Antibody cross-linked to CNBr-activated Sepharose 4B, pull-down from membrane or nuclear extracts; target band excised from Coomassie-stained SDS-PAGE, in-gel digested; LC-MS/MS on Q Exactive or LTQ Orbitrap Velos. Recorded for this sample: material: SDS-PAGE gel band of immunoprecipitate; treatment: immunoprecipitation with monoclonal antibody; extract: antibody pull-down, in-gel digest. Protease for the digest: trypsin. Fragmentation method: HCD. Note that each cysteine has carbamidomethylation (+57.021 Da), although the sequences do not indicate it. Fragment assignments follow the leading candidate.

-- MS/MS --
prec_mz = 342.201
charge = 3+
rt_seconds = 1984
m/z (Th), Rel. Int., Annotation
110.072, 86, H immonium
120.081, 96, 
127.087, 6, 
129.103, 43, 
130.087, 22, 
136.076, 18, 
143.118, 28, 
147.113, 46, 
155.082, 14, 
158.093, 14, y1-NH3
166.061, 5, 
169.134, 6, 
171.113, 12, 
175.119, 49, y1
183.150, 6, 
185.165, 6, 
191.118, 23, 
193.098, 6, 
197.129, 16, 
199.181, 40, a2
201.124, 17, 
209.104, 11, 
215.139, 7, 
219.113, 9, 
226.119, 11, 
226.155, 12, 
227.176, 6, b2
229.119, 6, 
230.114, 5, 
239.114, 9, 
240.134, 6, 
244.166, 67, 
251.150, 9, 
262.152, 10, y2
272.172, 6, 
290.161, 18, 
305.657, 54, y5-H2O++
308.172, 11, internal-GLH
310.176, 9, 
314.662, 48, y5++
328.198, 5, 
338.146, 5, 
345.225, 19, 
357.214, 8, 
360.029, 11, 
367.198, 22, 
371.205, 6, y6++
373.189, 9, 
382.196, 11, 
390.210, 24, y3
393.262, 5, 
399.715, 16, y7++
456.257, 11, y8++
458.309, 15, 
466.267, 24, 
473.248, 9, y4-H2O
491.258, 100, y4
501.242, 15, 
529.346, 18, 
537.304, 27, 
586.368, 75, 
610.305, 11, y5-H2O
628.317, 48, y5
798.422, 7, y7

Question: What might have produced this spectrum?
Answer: LLGLHTQSR (99%)

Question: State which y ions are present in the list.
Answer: y1, y2, y3, y4, y5, y6, y7 and y8.

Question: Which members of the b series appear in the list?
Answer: b2.

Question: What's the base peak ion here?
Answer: For m/z 491.258, the assignment is y4: the last 4 residues (TQSR), charge 1+.